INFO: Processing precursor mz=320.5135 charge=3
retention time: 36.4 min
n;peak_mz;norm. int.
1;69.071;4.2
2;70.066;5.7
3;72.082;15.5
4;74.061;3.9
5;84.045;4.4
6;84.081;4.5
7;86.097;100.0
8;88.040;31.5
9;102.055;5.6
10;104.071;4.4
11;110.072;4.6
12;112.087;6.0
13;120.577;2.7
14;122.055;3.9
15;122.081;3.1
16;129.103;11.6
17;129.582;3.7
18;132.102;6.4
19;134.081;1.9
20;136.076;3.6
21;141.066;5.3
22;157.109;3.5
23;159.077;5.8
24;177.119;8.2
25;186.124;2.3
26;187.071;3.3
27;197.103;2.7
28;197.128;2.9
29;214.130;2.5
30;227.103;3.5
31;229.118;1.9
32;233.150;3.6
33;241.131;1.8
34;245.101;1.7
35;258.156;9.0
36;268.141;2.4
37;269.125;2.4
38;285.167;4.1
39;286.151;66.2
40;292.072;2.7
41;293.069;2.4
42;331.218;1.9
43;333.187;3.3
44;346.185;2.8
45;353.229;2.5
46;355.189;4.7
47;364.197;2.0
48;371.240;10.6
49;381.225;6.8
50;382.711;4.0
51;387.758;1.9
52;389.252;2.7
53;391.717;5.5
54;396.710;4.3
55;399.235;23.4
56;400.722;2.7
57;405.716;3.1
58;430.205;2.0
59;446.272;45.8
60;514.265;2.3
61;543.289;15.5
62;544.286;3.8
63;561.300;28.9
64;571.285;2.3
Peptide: RELDGRTL, firm, 99%
Mods: none | Chemical formula: C39H70N14O14 | Share of listed intensity explained: 73% | Protein match: Serine/arginine-rich splicing factor 3 (SRSF3, P84103) | Residues: 64-71 | Taxon: Homo sapiens | Stretches of unproven order: R1-E2
Fragment annotation: y1 (132.10); y2 (233.15); y3 (389.25); y4 (446.27); y5 (561.30); b2 (286.15); b3 (399.24); b4 (514.27); b5 (571.29); b6++ (364.20); y3-H2O++ (186.12); y5-H2O (543.29); b2-H2O (268.14); b2-NH3 (269.13); b3-H2O (381.23); b6-H2O++ (355.19); b7-H2O++ (405.72); a2 (258.16); a3 (371.24); internal GR (214.13); internal LD (229.12); internal DGRT (430.21); imm. T (74.06); imm. E-H2O (84.05); imm. L/I (86.10); imm. D (88.04); imm. E (102.06); imm. R-NH3 (112.09)

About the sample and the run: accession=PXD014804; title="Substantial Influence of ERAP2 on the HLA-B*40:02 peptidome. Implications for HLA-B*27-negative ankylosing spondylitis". The analysed material came from Homo sapiens. Sample conditions: strain: HMy2.C1R transfected with HLA-B*40:02; material: B lymphoblastoid cells; extract: HLA class I-bound peptides (W6/32 immunoaffinity, acid elution). The peptides went into the measurement without being digested by a protease. The measurements used Q Exactive as the mass spectrometer and HCD for fragmentation.